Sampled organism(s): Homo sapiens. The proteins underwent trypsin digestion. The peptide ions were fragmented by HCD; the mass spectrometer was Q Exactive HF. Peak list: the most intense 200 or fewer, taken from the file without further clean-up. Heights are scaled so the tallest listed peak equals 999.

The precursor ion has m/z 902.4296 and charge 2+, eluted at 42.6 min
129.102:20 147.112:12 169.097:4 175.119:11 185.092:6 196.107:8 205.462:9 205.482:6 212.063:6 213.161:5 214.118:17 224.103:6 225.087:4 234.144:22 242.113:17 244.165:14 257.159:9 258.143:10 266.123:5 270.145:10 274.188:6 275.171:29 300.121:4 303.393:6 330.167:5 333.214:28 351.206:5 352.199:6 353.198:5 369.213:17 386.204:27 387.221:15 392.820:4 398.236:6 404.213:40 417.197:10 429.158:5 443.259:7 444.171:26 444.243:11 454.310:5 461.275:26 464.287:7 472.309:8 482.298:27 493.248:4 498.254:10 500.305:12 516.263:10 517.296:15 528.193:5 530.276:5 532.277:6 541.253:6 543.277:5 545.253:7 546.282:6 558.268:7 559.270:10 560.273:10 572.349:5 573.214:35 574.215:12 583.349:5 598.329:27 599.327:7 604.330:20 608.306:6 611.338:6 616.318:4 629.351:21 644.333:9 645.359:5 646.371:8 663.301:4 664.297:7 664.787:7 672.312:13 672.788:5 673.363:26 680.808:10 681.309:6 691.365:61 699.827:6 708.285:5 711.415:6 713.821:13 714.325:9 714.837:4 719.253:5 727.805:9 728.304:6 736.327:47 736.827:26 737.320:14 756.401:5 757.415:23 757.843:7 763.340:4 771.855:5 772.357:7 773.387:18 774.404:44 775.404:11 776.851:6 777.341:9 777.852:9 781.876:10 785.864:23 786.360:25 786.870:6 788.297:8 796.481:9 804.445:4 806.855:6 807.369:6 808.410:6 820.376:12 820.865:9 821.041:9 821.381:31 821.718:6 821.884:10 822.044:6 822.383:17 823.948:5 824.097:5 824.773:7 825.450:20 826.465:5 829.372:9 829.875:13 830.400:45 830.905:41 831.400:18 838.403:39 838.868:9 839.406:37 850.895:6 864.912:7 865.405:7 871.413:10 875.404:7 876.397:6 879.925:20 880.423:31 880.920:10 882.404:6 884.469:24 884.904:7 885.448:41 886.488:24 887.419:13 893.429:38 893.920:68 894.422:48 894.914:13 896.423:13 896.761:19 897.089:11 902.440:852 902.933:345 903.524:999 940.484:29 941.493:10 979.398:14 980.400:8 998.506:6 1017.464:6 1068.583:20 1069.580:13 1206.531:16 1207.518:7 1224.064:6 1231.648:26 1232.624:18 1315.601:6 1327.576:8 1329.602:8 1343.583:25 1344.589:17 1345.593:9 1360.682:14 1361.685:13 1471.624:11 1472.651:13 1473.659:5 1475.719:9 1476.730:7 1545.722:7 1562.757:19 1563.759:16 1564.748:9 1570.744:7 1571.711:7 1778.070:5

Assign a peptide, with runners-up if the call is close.
(cam)-SPSDEYKDNLHQVSK [90%]

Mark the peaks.
mz,ion
147.112,y1+
234.144,y2+
333.214,y3+
461.275,y4+
598.329,y5+
711.415,y6+
825.450,y7+
940.484,y8+
1068.583,y9+
1231.648,y10+
616.318,y10++
1360.682,y11+
1475.719,y12+
1562.757,y13+
781.876,y13++
830.400,y14++
242.113,b2+
444.171,b4+
573.214,b5+
979.398,b8+
1206.531,b10+
1343.583,b11+
1471.624,b12+
736.327,b12++
785.864,b13++
829.372,b14++
129.102,y1-H2O+
443.259,y4-H2O+
444.243,y4-NH3+
1545.722,y13-NH3+
821.381,y14-H2O++
224.103,b2-H2O+
663.301,b11-H2O++
727.805,b12-NH3++
776.851,b13-H2O++
777.341,b13-NH3++
820.376,b14-H2O++
820.865,b14-NH3++
214.118,a2+
893.429,p-H2O++
893.920,p-NH3++
185.092,int(PS)
266.123,int(HQ)
300.121,int(PSD)
429.158,int(PSDE)
493.248,int(NLHQ)
574.215,b5+ isotope
599.327,y5+ isotope
728.304,b12-NH3++ isotope
736.827,b12++ isotope
786.360,b13++ isotope
821.884,y14-H2O++ isotope
822.383,y14-H2O++ 2nd isotope
829.875,b14++ isotope
830.905,y14++ isotope
831.400,y14++ 2nd isotope
894.422,p-NH3++ isotope
941.493,y8+ isotope
980.400,b8+ isotope
1069.580,y9+ isotope
1344.589,b11+ isotope
1345.593,b11+ 2nd isotope
1361.685,y11+ isotope
1476.730,y12+ isotope
1563.759,y13+ isotope